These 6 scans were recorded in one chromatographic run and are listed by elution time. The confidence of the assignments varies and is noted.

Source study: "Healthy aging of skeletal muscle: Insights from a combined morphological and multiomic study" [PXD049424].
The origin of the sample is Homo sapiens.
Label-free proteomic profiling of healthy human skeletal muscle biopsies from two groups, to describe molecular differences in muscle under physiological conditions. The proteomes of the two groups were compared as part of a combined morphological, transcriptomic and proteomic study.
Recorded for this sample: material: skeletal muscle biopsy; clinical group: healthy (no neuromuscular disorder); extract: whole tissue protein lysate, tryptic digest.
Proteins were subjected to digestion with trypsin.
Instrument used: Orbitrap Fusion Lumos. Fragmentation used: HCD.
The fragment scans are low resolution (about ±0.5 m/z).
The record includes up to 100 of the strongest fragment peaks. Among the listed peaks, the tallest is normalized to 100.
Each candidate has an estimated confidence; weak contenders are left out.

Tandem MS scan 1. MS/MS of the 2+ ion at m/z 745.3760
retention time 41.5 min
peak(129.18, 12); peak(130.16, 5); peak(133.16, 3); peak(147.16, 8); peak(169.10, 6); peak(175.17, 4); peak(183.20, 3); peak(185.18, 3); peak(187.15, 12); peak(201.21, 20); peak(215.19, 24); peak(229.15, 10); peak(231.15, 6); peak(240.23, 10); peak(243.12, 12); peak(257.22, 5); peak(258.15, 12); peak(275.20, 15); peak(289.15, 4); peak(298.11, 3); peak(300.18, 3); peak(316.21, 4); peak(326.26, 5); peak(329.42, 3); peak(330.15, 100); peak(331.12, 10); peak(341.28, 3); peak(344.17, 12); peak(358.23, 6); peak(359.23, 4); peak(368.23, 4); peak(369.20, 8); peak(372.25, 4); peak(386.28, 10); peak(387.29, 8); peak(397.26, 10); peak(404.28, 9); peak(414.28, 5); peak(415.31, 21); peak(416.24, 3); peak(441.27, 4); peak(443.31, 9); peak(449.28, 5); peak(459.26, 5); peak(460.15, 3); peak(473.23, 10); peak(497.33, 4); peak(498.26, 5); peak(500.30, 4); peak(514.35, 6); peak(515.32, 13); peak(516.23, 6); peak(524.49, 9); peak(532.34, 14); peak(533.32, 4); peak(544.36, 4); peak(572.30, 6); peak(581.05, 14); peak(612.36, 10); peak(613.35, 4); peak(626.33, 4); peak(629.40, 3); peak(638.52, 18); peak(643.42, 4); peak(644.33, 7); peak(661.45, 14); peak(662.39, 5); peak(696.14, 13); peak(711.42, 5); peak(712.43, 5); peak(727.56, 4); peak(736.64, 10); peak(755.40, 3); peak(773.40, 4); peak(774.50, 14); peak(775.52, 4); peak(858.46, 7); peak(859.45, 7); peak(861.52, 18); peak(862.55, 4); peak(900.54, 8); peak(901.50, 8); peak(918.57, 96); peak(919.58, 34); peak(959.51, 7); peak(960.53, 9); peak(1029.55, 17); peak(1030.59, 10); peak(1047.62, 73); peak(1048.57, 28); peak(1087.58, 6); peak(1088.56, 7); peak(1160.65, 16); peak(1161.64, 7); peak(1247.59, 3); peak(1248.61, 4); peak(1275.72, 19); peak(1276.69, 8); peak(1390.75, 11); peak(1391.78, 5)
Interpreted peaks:
mz,ion
147.16,y(1) +K
275.20,y(2) +K
404.28,y(3) +E
532.34,y(4) +Q
661.45,y(5) +E
774.50,y(6) +L
861.52,y(7) +S
918.57,y(8) +G
1047.62,y(9) +E
524.49,y(9)²⁺
1160.65,y(10) +L
581.05,y(10)²⁺
1275.72,y(11) +D
638.52,y(11)²⁺
1390.75,y(12) +D
696.14,y(12)²⁺
215.19,b(2) +VD
330.15,b(3) +D
443.31,b(4) +L
572.30,b(5) +E
629.40,b(6) +G
129.18,y(1)-H2O
257.22,y(2)-H2O
386.28,y(3)-H2O
514.35,y(4)-H2O
643.42,y(5)-H2O
644.33,y(5)-NH3
900.54,y(8)-H2O
901.50,y(8)-NH3
1029.55,y(9)-H2O
187.15,a(2)
415.31,a(4)
544.36,a(5)
515.32,y(4)-NH3 or y(9)-H2O²⁺
736.64,prec-H2O²⁺
533.32,y(4) M+1
662.39,y(5) M+1
775.52,y(6) M+1
862.55,y(7) M+1
919.58,y(8) M+1
1048.57,y(9) M+1
1161.64,y(10) M+1
1276.69,y(11) M+1
1391.78,y(12) M+1
Peptide call: VDDLEGSLEQEKK 99%

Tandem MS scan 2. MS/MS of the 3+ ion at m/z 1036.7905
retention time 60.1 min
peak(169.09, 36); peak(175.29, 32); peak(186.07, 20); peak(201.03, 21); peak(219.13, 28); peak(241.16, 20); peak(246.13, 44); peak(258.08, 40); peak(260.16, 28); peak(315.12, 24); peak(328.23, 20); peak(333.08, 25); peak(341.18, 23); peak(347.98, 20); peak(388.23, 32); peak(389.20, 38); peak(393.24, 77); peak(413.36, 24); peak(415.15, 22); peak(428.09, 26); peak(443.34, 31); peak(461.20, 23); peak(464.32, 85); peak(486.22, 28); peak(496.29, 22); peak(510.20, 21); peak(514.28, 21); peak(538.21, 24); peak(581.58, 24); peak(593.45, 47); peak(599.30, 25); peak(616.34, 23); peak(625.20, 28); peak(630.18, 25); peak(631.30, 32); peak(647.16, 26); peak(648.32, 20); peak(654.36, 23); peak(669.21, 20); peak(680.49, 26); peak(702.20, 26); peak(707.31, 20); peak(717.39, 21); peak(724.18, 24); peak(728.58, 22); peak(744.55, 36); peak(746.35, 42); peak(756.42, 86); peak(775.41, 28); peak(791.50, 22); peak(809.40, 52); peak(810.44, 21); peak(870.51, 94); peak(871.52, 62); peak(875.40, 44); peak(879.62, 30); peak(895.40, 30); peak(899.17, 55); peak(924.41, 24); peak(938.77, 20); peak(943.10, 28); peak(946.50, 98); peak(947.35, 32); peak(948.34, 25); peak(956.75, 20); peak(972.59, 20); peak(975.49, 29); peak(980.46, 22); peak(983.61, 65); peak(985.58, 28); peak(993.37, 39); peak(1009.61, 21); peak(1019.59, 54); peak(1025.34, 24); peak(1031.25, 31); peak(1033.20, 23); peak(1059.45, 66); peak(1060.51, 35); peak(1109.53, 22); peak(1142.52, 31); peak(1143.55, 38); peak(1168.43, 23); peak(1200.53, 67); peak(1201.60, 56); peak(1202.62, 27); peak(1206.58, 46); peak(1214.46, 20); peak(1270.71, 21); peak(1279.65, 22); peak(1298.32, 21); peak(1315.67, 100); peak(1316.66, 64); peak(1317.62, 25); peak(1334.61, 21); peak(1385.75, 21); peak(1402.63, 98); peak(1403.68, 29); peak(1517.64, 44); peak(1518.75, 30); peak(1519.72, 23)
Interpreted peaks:
mz,ion
246.13,y(2) +VK
393.24,y(3) +F
464.32,y(4) +A
593.45,y(5) +E
756.42,y(6) +Y
870.51,y(7) +N
1143.55,y(9) +C(cam)I
1200.53,y(10) +G
1315.67,y(11) +N(deam)
1402.63,y(12) +S
1517.64,y(13) +D
1025.34,y(18)²⁺
993.37,y(26)³⁺
260.16,b(2) +MK
389.20,b(3) +E
647.16,b(5) +EE
746.35,b(6) +V
875.40,b(7) +E
946.50,b(8) +A
1059.45,b(9) +L
1206.58,b(10) +M(ox)
1334.61,b(12) +AG
943.10,y(17)-H2O²⁺
983.61,y(8) or b(18)²⁺
871.52,y(7) M+1
947.35,b(8) M+1
1060.51,b(9) M+1
1201.60,y(10) M+1
1316.66,y(11) M+1
1403.68,y(12) M+1
1518.75,y(13) M+1
Peptide call: MKEEEVEALM(ox)AGQEDSN(deam)GC(cam)INYEAFVK 95%

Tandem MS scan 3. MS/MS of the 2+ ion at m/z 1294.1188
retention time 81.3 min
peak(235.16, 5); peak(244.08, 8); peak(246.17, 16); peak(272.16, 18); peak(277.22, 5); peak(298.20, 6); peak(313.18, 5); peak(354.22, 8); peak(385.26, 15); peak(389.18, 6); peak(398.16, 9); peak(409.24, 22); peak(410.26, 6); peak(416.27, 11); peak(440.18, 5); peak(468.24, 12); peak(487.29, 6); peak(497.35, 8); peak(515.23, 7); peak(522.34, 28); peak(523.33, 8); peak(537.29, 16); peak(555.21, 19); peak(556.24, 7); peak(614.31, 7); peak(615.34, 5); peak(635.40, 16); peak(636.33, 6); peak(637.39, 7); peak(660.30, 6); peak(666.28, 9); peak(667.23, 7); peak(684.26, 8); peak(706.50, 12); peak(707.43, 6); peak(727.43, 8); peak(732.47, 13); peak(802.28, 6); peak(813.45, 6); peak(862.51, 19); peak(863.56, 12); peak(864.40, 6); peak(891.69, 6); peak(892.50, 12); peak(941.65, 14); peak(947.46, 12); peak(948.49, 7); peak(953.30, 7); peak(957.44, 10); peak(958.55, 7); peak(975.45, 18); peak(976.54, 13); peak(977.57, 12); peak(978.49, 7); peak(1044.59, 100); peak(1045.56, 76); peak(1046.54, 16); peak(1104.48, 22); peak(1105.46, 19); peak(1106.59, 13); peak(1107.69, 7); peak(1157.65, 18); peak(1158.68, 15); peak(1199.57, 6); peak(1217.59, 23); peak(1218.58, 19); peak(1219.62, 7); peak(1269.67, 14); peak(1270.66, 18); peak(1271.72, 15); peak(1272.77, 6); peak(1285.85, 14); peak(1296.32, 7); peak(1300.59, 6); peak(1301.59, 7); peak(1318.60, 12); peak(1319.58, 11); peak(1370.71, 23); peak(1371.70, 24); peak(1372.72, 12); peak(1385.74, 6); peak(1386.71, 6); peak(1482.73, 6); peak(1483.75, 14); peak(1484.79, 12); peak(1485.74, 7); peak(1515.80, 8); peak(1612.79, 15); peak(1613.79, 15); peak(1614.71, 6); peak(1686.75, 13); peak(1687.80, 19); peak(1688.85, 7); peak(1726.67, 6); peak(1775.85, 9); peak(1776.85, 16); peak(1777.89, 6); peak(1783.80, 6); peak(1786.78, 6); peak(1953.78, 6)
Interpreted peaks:
mz,ion
272.16,y(2) +PR
385.26,y(3) +I
614.31,y(5) +ND
727.43,y(6) +L
947.46,y(8) +GY
1044.59,y(9) +P
1157.65,y(10) +L
1270.66,y(11) +L
1385.74,y(12) +D
1686.75,y(15) +GDE
416.27,b(5)
515.23,b(6) +V
802.28,b(9) +N(deam)GD
1612.79,y(14)-NH3
398.16,b(5)-H2O
497.35,b(6)-H2O
1300.59,b(14)-NH3
487.29,a(6)
948.49,y(8) M+1
1045.56,y(9) M+1
1158.68,y(10) M+1
1271.72,y(11) M+1
1386.71,y(12) M+1
1613.79,y(14)-NH3 M+1
Peptide call: TGAGEVN(deam)GDVGDEDLLPGYLNDIPR 65% or TGAGEVNGDVGDEDLLPGYLN(deam)DIPR 15%

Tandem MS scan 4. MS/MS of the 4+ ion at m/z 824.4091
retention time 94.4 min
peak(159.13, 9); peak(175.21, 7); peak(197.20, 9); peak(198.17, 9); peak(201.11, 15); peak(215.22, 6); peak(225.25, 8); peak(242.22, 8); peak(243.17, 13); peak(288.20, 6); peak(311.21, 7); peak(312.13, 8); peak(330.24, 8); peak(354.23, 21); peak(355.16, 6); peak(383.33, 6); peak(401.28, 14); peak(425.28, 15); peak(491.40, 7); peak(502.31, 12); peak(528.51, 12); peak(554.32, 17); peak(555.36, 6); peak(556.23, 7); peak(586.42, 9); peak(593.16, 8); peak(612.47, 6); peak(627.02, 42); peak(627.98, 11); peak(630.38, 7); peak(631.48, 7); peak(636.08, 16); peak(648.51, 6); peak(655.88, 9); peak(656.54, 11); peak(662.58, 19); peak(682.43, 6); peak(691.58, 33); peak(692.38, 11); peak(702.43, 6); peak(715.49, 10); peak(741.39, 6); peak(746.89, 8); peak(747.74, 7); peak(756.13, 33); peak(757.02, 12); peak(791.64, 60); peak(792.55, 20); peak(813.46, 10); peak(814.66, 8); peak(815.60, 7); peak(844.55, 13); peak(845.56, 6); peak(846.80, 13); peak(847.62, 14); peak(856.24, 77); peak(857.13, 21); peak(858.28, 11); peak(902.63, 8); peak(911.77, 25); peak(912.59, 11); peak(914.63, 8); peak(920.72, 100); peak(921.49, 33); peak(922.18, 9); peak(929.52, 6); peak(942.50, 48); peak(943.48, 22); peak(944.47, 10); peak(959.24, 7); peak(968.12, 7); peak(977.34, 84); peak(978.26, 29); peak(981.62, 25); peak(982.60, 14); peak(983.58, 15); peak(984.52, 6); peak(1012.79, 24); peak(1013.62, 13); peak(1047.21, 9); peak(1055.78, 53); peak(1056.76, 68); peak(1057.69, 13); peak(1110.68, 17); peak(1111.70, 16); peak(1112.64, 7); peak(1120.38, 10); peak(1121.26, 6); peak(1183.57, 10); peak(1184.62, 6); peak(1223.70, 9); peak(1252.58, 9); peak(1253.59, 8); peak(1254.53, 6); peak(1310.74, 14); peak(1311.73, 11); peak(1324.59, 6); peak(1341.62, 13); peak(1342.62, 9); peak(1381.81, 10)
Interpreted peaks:
mz,ion
175.21,y(1) +R
288.20,y(2) +L
401.28,y(3) +I
201.11,y(3)²⁺
586.42,y(5) +GK
715.49,y(6) +E
844.55,y(7) +E
981.62,y(8) +H
491.40,y(8)²⁺
1110.68,y(9) +E
1223.70,y(10) +L
612.47,y(10)²⁺
1310.74,y(11) +S
655.88,y(11)²⁺
1381.81,y(12) +A
691.58,y(12)²⁺
756.13,y(13)²⁺ +E
791.64,y(14)²⁺ +A
856.24,y(15)²⁺ +E
920.72,y(16)²⁺ +E
977.34,y(17)²⁺ +L
1012.79,y(18)²⁺ +A
959.24,b(8)
383.33,y(3)-H2O
968.12,y(17)-H2O²⁺
813.46,b(7)-NH3
942.50,b(8)-NH3
1183.57,b(10)-NH3
1324.59,b(12)-H2O
845.56,y(7) M+1
943.48,b(8)-NH3 M+1
982.60,y(8) M+1
1184.62,b(10)-NH3 M+1
1311.73,y(11) M+1
Peptide call: QVEQ(deam)EKSELQAALEEAEASLEHEEGKILR 50% or Q(deam)VEQEKSELQAALEEAEASLEHEEGKILR 35% or QVEQEKSELQ(deam)AALEEAEASLEHEEGKILR 5%

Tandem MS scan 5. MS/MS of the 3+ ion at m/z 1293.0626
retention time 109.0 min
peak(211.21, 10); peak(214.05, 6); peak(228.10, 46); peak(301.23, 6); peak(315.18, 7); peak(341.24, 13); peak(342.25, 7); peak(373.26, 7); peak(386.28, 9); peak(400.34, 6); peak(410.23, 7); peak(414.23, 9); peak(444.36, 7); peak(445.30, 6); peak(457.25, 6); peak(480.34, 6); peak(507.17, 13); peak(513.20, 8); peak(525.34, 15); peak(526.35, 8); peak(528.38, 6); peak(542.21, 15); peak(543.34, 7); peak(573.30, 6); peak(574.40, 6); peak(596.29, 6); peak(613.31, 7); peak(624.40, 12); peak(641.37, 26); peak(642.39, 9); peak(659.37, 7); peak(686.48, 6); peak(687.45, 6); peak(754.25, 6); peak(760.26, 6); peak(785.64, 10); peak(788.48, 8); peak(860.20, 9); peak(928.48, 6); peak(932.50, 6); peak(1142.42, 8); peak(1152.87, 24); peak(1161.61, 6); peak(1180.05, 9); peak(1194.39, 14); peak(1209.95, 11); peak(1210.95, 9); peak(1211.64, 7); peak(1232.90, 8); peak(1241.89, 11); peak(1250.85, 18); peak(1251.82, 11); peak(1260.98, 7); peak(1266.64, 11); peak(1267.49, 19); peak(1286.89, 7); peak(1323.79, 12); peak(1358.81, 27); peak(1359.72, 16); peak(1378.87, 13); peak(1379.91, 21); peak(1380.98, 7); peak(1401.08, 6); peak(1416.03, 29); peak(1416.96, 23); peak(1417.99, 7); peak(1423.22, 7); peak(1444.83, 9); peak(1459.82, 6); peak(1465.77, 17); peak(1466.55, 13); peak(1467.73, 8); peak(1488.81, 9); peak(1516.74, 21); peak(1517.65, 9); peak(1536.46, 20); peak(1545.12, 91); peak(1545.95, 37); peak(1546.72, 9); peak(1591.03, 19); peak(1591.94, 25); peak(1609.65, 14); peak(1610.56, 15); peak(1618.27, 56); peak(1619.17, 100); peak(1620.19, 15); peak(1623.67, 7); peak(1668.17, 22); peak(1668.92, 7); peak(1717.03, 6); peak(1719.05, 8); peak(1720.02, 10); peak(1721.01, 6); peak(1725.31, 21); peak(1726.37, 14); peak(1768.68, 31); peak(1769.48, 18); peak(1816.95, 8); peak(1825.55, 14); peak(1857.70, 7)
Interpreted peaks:
mz,ion
373.26,y(3) +LLK
444.36,y(4) +A
573.30,y(5) +E
686.48,y(6) +I
785.64,y(7) +V
1250.85,y(12)
1378.87,y(13) +K
1591.03,y(15) +PD
1719.05,y(16) +K
860.20,y(16)²⁺
1152.87,y(21)²⁺
1266.64,y(23)²⁺ +LD
1358.81,y(25)²⁺ +AI
1465.77,y(27)²⁺ +VD
1516.74,y(28)²⁺ +T
1545.12,y(29)²⁺ +G
1618.27,y(30)²⁺ +F
1668.17,y(31)²⁺ +V
1725.31,y(32)²⁺ +N
1768.68,y(33)²⁺ +S
228.10,b(2) +VQ
341.24,b(3) +L
542.21,b(5) +SN
641.37,b(6) +V
788.48,b(7) +F
1717.03,b(32)²⁺
1232.90,y(12)-H2O
211.21,b(2)-NH3
410.23,b(4)-H2O
525.34,b(5)-NH3
624.40,b(6)-NH3
928.48,b(9)-H2O
400.34,a(4)
1286.89,prec-H2O³⁺
642.39,b(6) M+1
1251.82,y(12) M+1
1720.02,y(16) M+1
Peptide call: VQLSNVFGTVDAILDVEIQ(deam)DKPDKPTGPIVIEALLK with an M+1 precursor 90%

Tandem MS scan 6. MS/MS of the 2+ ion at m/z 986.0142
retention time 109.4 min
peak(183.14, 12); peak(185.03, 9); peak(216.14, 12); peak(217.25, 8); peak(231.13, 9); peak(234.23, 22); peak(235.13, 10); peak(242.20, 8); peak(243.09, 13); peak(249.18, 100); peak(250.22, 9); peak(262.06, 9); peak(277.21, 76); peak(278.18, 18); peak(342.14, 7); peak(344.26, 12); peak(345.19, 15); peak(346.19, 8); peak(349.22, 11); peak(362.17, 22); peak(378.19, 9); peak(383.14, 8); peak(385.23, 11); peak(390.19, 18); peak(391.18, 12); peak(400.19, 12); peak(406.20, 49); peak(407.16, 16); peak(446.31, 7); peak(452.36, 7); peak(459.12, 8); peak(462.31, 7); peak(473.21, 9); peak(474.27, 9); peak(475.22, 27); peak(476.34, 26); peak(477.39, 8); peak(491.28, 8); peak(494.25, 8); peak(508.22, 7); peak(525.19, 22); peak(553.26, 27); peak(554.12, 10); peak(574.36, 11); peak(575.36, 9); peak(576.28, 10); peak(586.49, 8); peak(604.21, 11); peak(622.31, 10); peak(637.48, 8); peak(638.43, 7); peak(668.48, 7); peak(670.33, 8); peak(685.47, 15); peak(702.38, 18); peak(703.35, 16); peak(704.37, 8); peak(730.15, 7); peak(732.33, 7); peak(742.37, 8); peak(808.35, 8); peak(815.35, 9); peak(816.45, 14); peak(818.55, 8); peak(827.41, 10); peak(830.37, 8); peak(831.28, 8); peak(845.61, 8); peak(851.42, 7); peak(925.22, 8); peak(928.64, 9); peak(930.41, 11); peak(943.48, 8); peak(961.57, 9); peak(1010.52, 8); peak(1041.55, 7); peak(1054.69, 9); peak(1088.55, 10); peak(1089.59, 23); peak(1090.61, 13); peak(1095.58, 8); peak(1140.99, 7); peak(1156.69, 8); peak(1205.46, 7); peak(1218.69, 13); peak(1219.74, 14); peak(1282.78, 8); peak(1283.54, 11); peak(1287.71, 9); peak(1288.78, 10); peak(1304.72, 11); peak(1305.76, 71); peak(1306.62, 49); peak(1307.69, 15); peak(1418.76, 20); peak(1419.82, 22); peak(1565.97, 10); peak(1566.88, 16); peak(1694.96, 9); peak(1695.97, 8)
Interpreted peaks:
mz,ion
234.23,y(2) +SK
362.17,y(3) +Q
475.22,y(4) +L
574.36,y(5) +V
703.35,y(6) +Q(deam)
816.45,y(7) +I
1089.59,y(9) +C(cam)I
1218.69,y(10) +E
1305.76,y(11) +S
1418.76,y(12) +I
1565.97,y(13) +F
1694.96,y(14) +E
277.21,b(2) +YL
406.20,b(3) +E
553.26,b(4) +F
216.14,y(2)-H2O
345.19,y(3)-NH3
249.18,a(2)
378.19,a(3)
525.19,a(4)
407.16,b(3) M+1
554.12,b(4) M+1
704.37,y(6) M+1
1090.61,y(9) M+1
1306.62,y(11) M+1
1419.82,y(12) M+1
1695.97,y(14) M+1
Peptide call: YLEFISEC(cam)IIQ(deam)VLQSK 85%